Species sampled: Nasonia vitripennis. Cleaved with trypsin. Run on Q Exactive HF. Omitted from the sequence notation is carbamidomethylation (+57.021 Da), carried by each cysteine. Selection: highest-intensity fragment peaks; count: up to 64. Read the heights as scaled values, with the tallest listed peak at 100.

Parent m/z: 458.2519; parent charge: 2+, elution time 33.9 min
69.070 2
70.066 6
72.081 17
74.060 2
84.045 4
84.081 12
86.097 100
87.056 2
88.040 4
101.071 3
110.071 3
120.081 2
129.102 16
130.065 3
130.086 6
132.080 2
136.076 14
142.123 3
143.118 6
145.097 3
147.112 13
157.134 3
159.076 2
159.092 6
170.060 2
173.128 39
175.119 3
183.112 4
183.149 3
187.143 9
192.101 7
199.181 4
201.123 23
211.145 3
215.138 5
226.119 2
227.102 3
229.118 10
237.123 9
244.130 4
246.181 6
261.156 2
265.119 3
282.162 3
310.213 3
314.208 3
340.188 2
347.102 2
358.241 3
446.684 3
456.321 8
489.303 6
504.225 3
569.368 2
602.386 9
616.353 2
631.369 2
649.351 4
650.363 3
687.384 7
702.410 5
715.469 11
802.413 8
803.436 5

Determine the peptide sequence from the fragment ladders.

Precursor m/z 458.2519, charge 2+, neutral mass 914.489 Da.

The y series goes from the C-terminus, and its starting value is water plus a proton (19.018):
y1 147.112: +128.094 = K
y2 246.181: +99.069 = V
y4 456.321: +210.140 = a gap that fits L/I + P (order open)
y5 616.353: +160.032 = C(+57.02)
y6 687.384: +71.031 = A
y7 802.413: +115.029 = D
Taking the last y ion from MH+ leaves 113.08 = L/I

Combined: LDAC<210.140>VK. These steps give only the mass of each gap. L = Leu or Ile.

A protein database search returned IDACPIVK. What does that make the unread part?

PI accounts for the 210.140 gap (calc. 210.137).
Its calculated mass is 914.490 Da, and the precursor gives 914.489.

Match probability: 0.99
Fragment annotation: [(70.066, "P immonium"), (72.081, "V immonium"), (84.081, "K-NH3 immonium"), (86.097, "L/I immonium"), (88.040, "D immonium"), (129.102, "y1-H2O"), (130.086, "y1-NH3"), (147.112, "y1"), (183.149, "internal PI-CO"), (201.123, "a2"), (211.145, "internal PI"), (229.118, "b2"), (246.181, "y2"), (310.213, "internal PIV"), (347.102, "internal DAC"), (456.321, "y4"), (616.353, "y5"), (687.384, "y6"), (802.413, "y7")]